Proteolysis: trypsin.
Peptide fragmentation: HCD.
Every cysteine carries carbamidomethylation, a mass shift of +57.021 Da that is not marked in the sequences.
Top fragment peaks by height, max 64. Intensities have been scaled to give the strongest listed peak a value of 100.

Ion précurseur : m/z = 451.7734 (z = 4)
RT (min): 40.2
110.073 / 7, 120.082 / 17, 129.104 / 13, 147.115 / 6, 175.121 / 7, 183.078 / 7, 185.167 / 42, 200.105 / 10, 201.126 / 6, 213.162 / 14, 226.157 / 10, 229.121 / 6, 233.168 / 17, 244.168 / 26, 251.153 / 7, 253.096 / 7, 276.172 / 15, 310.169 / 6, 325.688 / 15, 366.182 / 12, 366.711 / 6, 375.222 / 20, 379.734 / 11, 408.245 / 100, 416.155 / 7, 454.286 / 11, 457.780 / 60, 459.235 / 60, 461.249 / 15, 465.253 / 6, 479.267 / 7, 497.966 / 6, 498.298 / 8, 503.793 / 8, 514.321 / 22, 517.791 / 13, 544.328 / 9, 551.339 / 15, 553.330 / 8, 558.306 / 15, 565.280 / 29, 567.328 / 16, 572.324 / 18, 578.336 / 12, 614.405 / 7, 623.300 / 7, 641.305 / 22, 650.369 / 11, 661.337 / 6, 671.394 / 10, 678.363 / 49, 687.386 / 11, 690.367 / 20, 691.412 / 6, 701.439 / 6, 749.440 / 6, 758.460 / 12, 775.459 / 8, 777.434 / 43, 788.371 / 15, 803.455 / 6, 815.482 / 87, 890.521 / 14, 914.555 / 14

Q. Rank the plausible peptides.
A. AKIHDIVLVGGSTRIPK (prob. 99%)

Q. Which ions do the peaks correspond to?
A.
110.07,immonium H
129.10,y(1)-H2O
147.12,y(1)
226.16,y(2)-H2O
244.17,y(2)
366.18,internal-IHD
379.73,y(7)^2+
408.25,y(8)^2+
457.78,y(9)^2+
465.25,internal-HDIV
479.27,internal-IHDI
497.97,y(14)^3+
498.30,y(14)^3+ iso1
514.32,y(10)^2+
614.41,y(5)
701.44,y(6)
758.46,y(7)
815.48,y(8)
914.56,y(9)

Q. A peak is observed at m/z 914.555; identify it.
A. m/z 914.555 is labelled y(9), which refers to the last 9 residues (VGGSTRIPK), charge 1+.

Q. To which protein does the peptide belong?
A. Heat shock 70 kDa protein 1-like (HSPA1L, P34931), residues 331 to 347.